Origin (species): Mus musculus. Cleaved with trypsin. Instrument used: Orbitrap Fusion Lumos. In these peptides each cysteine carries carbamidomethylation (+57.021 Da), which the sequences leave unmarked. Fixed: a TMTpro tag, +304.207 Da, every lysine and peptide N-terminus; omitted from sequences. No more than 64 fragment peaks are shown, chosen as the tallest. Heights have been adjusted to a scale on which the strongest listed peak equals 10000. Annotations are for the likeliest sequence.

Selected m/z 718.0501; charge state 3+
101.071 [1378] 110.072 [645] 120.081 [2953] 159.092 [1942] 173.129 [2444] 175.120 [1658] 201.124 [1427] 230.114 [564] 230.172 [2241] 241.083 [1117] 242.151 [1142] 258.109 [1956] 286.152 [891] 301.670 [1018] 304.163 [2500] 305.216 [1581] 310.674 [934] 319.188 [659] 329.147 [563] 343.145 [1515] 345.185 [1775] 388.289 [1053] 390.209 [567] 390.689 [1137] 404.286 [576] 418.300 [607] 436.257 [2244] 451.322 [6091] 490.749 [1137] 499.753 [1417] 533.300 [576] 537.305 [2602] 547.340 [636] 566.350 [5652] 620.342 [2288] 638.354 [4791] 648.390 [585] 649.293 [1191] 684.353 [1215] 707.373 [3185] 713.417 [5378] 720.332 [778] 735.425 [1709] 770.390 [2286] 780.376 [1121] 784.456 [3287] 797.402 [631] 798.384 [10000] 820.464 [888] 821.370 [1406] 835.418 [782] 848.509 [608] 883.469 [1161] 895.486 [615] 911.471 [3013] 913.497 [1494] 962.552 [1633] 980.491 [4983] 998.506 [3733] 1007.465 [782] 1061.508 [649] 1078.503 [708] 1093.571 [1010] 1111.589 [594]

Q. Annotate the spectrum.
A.
b4: 798.384
y1: 451.322
y2: 566.350
y3: 713.417
b6-H2O: 980.491
b3: 638.354
b6: 998.506
y4: 784.456
b5: 911.471
F immonium: 120.081
b2: 537.305
int IS-CO: 173.129
b3-H2O: 620.342
a4: 770.390
b1: 436.257
int QE: 258.109
tag ion: 305.216
y5: 913.497
int IS: 201.124
Q immonium: 101.071
a5: 883.469
int LQ: 242.151
b4-H2O: 780.376
b7-H2O: 1093.571
y5-H2O: 895.486
b7: 1111.589
int QE-CO: 230.114
int QEA: 329.147

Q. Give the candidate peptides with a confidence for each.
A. MTTCISLQEAFDK
Match probability: 0.99
Also possible: none found

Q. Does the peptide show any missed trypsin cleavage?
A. Zero missed sites.

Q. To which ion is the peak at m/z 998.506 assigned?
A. The peak at m/z 998.506 belongs to b6, i.e. the first 6 residues (MTTCIS), charge 1+.